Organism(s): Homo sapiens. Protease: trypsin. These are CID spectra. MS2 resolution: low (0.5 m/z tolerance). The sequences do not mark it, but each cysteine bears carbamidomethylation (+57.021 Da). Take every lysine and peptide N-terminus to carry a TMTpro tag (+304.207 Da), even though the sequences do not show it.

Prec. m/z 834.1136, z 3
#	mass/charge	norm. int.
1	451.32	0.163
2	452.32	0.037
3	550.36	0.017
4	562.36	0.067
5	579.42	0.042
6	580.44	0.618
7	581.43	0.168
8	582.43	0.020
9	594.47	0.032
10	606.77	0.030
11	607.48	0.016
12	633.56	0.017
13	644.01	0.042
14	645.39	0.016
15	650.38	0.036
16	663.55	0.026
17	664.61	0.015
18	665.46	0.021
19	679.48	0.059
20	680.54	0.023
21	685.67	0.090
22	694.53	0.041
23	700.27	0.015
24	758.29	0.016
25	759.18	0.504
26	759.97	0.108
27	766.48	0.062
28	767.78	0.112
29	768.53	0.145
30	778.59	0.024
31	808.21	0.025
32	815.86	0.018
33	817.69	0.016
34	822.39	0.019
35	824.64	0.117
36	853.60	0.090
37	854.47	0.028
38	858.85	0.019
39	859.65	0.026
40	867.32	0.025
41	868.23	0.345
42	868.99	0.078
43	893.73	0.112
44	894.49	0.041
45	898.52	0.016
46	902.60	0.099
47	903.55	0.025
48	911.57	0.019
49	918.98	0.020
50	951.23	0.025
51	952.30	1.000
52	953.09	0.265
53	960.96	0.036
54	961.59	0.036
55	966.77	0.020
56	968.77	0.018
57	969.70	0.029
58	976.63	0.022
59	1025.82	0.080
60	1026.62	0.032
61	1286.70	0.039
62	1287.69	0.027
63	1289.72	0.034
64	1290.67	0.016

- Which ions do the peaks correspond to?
  * 451.32 = y1
* 580.44 = y2
* 679.48 = y3
* 766.48 = y4
* 853.60 = y5
* 966.77 = y6
* 1286.70 = b8
* 644.01 = b8^2
* 694.53 = b9^2
* 767.78 = b10^2
* 824.64 = b11^2
* 868.23 = b12^2
* 960.96 = b14^2
* 1025.82 = b15^2
* 562.36 = y2-18
* 685.67 = b9-18^2
* 759.18 = b10-18^2
* 902.60 = b13-18^2
* 952.30 = b14-18^2
* 581.43 = y2 isotope
* 680.54 = y3 isotope
* 854.47 = y5 isotope
* 1287.69 = b8 isotope

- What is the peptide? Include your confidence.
  FSDQEFEVTFLSSVEK (almost certain, 99%)

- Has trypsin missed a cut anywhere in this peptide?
  No site was missed.

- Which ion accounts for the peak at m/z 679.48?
  m/z 679.48 = y3; the last 3 residues (VEK), charge 1+.

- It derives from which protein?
  GDP-Man:Man(3)GlcNAc(2)-PP-Dol alpha-1,2-mannosyltransferase (ALG11, Q2TAA5), residues 474 to 489.